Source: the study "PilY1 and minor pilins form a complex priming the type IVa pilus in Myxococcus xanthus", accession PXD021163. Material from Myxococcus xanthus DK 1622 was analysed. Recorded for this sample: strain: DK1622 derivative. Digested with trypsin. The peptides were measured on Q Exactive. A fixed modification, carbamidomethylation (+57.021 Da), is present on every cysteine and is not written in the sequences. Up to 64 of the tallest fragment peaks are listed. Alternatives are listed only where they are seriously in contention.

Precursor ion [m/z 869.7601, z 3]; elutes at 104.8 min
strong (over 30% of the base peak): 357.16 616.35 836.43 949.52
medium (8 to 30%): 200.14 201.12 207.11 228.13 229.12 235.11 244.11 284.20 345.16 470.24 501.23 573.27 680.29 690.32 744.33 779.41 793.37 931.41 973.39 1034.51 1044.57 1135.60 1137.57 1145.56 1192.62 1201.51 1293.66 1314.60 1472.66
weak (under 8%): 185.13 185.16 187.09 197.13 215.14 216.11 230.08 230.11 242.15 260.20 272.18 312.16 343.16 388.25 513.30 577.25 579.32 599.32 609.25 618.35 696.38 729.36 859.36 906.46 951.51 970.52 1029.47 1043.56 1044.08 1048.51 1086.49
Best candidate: GDAKEGWDNIDITGWLGYPMQIK, 99%
Modified residues: none; Error: +4.2 ppm; Bond coverage: 15 of 22
Annotation:
  260.20 y2 +IK
  388.25 y3 +Q
  616.35 y5 +PM
  779.41 y6 +Y
  836.43 y7 +G
  949.52 y8 +L
  1135.60 y9 +W
  1192.62 y10 +G
  1293.66 y11 +T
  501.23 b5
  744.33 b7 +GW
  859.36 b8 +D
  973.39 b9 +N
  1086.49 b10 +I
  1201.51 b11 +D
  1314.60 b12 +I
  1472.66 b14 +TG
  599.32 y5-NH3
  197.13 int IT-H2O
  200.14 int AK
  201.12 int ID-CO
  215.14 int IT
  228.13 int NI
  229.12 int ID
  230.08 int DN
  242.15 int QI
  343.16 int DNI
  345.16 int TGW
  357.16 int PMQ
  470.24 int PMQI